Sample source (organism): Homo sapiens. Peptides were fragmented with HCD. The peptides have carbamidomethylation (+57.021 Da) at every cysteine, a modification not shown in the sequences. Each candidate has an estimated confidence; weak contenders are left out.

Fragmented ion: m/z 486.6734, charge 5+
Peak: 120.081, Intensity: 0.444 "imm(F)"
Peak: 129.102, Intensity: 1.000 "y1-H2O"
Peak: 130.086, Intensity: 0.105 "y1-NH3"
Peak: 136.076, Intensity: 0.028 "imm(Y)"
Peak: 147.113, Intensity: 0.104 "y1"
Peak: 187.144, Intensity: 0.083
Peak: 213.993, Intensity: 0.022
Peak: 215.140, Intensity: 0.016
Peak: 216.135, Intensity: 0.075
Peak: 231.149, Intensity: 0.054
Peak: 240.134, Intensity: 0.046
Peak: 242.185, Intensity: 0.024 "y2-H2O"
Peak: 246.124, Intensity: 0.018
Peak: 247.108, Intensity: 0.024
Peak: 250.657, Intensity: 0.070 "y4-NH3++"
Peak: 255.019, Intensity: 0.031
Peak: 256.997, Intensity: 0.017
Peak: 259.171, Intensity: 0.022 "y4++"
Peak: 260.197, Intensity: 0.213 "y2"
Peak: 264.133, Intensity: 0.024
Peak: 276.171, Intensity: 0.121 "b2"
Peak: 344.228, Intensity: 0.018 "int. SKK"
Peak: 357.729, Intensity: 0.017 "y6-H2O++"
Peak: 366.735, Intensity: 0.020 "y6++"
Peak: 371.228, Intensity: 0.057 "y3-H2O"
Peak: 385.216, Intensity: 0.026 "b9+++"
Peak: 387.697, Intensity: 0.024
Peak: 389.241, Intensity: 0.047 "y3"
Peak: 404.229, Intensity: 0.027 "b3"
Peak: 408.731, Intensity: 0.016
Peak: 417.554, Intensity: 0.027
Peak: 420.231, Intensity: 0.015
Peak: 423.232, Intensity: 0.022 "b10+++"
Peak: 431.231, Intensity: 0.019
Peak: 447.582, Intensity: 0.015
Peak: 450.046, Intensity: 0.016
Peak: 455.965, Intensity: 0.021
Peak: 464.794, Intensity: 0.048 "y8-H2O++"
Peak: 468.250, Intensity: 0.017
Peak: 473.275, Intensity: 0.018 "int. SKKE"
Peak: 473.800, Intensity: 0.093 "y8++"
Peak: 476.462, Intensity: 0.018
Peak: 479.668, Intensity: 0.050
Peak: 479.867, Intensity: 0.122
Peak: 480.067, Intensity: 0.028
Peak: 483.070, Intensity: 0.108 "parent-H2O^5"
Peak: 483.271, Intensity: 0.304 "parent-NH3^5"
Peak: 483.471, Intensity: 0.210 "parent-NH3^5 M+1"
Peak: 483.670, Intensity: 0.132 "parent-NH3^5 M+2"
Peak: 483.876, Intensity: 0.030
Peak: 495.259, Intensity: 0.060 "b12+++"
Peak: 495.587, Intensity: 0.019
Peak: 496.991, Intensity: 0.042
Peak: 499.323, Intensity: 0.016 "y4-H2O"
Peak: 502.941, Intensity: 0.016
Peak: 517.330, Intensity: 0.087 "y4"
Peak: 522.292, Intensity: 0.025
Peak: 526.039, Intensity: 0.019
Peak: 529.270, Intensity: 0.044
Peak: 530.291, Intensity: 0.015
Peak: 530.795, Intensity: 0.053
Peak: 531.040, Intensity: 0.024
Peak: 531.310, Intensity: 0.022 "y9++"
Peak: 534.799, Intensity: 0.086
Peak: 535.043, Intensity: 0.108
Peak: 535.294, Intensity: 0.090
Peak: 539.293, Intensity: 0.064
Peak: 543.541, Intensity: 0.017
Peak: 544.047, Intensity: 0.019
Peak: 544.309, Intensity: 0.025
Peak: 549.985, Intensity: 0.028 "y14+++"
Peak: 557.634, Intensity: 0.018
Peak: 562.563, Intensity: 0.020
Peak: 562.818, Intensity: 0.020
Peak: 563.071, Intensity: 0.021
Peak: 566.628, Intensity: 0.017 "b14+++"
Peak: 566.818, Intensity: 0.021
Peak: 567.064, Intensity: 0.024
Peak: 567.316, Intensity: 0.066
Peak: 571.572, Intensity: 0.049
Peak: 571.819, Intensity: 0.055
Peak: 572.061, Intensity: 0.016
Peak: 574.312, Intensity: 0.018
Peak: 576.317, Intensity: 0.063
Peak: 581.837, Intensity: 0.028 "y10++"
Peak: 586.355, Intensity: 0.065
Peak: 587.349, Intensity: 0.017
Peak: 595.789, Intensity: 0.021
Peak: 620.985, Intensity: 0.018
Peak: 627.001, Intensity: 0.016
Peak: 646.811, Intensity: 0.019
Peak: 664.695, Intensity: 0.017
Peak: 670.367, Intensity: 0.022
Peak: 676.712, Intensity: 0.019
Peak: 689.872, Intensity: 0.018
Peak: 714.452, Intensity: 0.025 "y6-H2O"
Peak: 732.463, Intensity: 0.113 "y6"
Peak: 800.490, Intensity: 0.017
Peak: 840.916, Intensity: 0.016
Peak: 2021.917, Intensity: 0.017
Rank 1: FKQYSKKDKNTDTLSKKELK
ID confidence: 99%
PTMs: none
Bond coverage: 12 of 19
Observed mass: 2428.331 Da
Order not shown by the fragments: F1-K2, Y4-K6, K7-K9, T13-L14, S15-K16